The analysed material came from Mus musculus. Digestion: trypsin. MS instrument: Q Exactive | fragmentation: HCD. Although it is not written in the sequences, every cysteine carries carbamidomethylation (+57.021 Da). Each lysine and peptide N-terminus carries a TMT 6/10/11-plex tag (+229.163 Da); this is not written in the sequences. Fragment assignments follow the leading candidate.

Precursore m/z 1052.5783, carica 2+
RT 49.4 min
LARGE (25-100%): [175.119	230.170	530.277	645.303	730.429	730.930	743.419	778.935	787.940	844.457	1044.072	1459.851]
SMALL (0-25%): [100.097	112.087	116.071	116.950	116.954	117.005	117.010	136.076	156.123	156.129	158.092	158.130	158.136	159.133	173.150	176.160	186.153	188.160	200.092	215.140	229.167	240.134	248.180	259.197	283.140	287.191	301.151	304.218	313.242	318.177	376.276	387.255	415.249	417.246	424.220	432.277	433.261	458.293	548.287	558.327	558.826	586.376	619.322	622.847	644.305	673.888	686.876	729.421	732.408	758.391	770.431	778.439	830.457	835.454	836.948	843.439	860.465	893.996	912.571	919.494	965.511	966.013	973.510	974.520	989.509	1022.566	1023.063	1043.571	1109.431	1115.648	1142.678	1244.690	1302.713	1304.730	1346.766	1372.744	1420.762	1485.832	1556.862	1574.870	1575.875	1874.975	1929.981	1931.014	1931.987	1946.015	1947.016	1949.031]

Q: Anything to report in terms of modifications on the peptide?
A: Yes, as follows: methylation on E13.

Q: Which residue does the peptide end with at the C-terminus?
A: It is arginine (R).

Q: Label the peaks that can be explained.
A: 175.119 y(1), 318.177 y(2), 417.246 y(3), 548.287 y(4), 619.322 y(5), 732.408 y(6), 860.465 y(7), 989.509 y(8), 1346.766 y(9), 673.888 y(9)++, 1459.851 y(10), 730.429 y(10)++, 1574.870 y(11), 787.940 y(11)++, 287.191 b(1), 415.249 b(2), 530.277 b(3), 645.303 b(4), 758.391 b(5), 1115.648 b(6), 1244.690 b(7), 622.847 b(7)++, 1372.744 b(8), 686.876 b(8)++, 1485.832 b(9), 743.419 b(9)++, 1556.862 b(10), 778.935 b(10)++, 844.457 b(11)++, 893.996 b(12)++, 965.511 b(13)++, 158.092 y(1)-NH3, 301.151 y(2)-NH3, 843.439 y(7)-NH3, 836.948 y(12)-NH3++, 770.431 b(10)-NH3++, 835.454 b(11)-H2O++, 259.197 a(1), 387.255 a(2), 1043.571 p-H2O++, 1044.072 p-NH3++, 586.376 int(DLK), 112.087 imm. R-NH3, 230.170 cleaved tag, 730.930 y(10)++ isotope, 966.013 b(13)++ isotope, 1575.875 y(11) isotope

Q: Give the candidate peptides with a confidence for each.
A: GQDDLKEQLAMVE[+14.0157]R
ID confidence: fairly confident

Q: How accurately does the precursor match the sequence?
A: Calculated m/z 1052.5773 implies an error of +1.0 ppm.